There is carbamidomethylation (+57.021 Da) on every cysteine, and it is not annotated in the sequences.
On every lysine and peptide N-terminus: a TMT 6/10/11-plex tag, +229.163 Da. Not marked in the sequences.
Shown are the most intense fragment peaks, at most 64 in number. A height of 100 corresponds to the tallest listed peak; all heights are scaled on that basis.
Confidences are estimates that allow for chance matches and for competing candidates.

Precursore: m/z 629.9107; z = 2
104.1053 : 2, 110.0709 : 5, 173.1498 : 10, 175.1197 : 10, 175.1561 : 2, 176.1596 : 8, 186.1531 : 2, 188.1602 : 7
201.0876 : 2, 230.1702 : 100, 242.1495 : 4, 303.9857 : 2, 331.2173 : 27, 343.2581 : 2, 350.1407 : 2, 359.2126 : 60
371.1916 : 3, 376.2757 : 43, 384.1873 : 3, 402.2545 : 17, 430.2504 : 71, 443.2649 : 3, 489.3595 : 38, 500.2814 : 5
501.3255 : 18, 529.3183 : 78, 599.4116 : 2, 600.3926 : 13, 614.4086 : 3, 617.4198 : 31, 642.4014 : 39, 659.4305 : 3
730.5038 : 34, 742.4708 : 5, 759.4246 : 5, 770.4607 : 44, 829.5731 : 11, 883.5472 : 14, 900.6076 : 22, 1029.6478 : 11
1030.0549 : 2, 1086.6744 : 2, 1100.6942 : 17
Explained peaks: 230.17 -> cleaved tag; 529.32 -> b3; 430.25 -> b2; 359.21 -> b1; 770.46 -> b5; 376.28 -> y1; 642.40 -> b4; 489.36 -> y2; 730.50 -> y4; 617.42 -> y3; 331.22 -> a1; 900.61 -> y6; 501.33 -> a3; 402.25 -> a2; 883.55 -> b6; 600.39 -> y3-NH3; 829.57 -> y5; 742.47 -> a5; 242.15 -> int. IQ; 614.41 -> a4; 599.41 -> y3-H2O
Candidate: EAVIQLK, firm, 99%
Formula: C52[13C]8H105N11[15N]2O15
Monoisotopic mass: 1257.8062 Da
Precursor error: +0.5 ppm
Explained intensity: 86%
Backbone bonds with an ion: 6 of 6
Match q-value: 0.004
From protein: Receptor-interacting serine/threonine-protein kinase 2 (RIPK2, O43353)
Position in protein: 304-310
Measured neutral mass: 1257.807 Da
Termini: one end was not made by the enzyme

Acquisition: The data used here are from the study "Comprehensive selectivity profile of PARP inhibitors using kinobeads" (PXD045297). In terms of species, the sample is from Homo sapiens. Kinobeads competition pull-down with PARP inhibitors (olaparib, talazoparib, niraparib) in a lysate mix of human cell lines and placenta, in a 9-point dose-response with TMT quantification. The aim is to find kinase off-targets of each inhibitor. The sample: material: lysate mix of HEK293, K-562, HepG2 cells and placenta; method: kinobeads pull-down, TMT labelled. Digestion of the proteins employed trypsin.